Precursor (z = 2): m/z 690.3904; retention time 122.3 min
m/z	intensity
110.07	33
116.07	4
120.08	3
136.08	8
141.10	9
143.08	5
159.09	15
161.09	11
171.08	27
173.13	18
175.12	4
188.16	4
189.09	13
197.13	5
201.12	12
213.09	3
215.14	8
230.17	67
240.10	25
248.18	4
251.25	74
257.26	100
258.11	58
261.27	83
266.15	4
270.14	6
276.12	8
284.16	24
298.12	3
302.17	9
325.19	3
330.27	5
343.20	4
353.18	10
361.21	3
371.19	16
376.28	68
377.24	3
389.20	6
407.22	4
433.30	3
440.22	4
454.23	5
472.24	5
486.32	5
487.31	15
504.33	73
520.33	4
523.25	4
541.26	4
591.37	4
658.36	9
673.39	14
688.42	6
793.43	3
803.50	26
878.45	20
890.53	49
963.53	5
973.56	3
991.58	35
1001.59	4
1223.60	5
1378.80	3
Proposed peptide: TSSLTSIWQK[TMT6plex] (very high)
Chemical formula: C59[13C]4H103N14[15N]O19
Theoretical neutral mass: 1378.7659 Da
Matched intensity: 55%
Cleavages seen: 7 of 9
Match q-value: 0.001
Species: Mytilus galloprovincialis
Marked peaks:
110.07	33	unknown
116.07	4	unknown
120.08	3	unknown
136.08	8	unknown
141.10	9	unknown
143.08	5	unknown
159.09	15	immonium W
161.09	11	a2
171.08	27	b2-H2O
173.13	18	internal SL-CO
175.12	4	unknown
188.16	4	unknown
189.09	13	b2
197.13	5	internal LT-H2O
201.12	12	internal SL
213.09	3	unknown
215.14	8	internal LT
230.17	67	intact tag
240.10	25	unknown
248.18	4	unknown
251.25	74	unknown
257.26	100	unknown
258.11	58	b3-H2O
261.27	83	unknown
266.15	4	unknown
270.14	6	unknown
276.12	8	b3
284.16	24	internal SLT-H2O
298.12	3	unknown
302.17	9	internal SLT
325.19	3	unknown
330.27	5	unknown
343.20	4	unknown
353.18	10	unknown
361.21	3	a4
371.19	16	b4-H2O
376.28	68	y1
377.24	3	unknown
389.20	6	b4
407.22	4	unknown
433.30	3	unknown
440.22	4	unknown
454.23	5	unknown
472.24	5	b5-H2O
486.32	5	y2-H2O
487.31	15	y2-NH3
504.33	73	y2
520.33	4	unknown
523.25	4	unknown
541.26	4	unknown
591.37	4	unknown
658.36	9	unknown
673.39	14	y3-NH3
688.42	6	unknown
793.43	3	unknown
803.50	26	y4
878.45	20	unknown
890.53	49	y5
963.53	5	unknown
973.56	3	y6-H2O
991.58	35	y6
1001.59	4	unknown
1223.60	5	unknown
1378.80	3	unknown

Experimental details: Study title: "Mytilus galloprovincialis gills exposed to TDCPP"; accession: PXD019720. The analysed material came from Mytilus galloprovincialis. Digestion protease: trypsin. Note that the instrument was LTQ Orbitrap Elite.